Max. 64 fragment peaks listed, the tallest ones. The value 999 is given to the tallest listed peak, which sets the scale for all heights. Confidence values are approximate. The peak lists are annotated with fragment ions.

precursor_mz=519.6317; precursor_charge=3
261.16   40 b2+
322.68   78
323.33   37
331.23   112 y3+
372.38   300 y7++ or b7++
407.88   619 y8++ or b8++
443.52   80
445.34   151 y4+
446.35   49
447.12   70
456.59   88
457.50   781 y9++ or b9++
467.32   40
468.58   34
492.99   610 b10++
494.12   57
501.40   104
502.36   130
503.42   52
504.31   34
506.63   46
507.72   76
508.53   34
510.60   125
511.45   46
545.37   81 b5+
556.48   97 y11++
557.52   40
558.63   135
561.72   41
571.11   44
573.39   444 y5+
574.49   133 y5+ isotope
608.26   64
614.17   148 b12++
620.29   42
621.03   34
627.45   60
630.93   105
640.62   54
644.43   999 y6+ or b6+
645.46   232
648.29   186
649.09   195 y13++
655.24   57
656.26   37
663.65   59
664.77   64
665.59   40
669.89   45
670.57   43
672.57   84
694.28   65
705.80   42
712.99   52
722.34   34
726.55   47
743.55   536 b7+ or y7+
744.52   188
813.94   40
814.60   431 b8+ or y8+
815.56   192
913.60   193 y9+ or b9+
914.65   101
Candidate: LFGQVVVAVAQNPSK, probability 0.99
Matched intensity: 63%
Cleavages seen: 6 of 14
Measured neutral mass: 1555.873 Da

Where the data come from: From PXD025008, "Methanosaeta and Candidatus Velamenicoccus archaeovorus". Experimental condition: run type: fraction series; organism: Methanosaeta and Candidatus Velamenicoccus archaeovorus (enrichment culture); material: cells; medium: methanogenic medium with limonene as carbon source; fraction: gel slice 10. Protease: trypsin. The peptide ions were fragmented by CID; the mass spectrometer was LTQ Orbitrap Velos. Fragments were measured at unit resolution, so match them within 0.5 m/z.